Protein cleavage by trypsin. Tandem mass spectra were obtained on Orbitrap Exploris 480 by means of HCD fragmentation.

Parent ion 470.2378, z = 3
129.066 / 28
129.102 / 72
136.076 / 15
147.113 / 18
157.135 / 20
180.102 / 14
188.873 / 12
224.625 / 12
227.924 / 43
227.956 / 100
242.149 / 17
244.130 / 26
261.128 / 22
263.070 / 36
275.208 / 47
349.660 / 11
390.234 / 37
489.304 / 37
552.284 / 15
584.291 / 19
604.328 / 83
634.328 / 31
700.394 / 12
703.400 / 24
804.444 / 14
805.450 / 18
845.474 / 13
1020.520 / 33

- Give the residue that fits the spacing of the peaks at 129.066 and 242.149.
  The spacing of 113.083 matches leucine or isoleucine (L/I), whose residue mass is 113.084.

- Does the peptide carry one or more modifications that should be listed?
  Yes. To be listed: oxidation on M4.

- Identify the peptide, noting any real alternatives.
  GAIM[Oxidation]DTTVDVDKK
Conf.: almost certain

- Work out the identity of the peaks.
  147.113 → y1 +K
275.208 → y2 +K
390.234 → y3 +D
489.304 → y4 +V
604.328 → y5 +D
703.400 → y6 +V
804.444 → y7 +T
1020.520 → y9 +DT
129.066 → b2 +GA
242.149 → b3 +I
129.102 → y1-H2O
244.130 → internal DK
261.128 → internal IM[Oxidation]
263.070 → internal M[Oxidation]D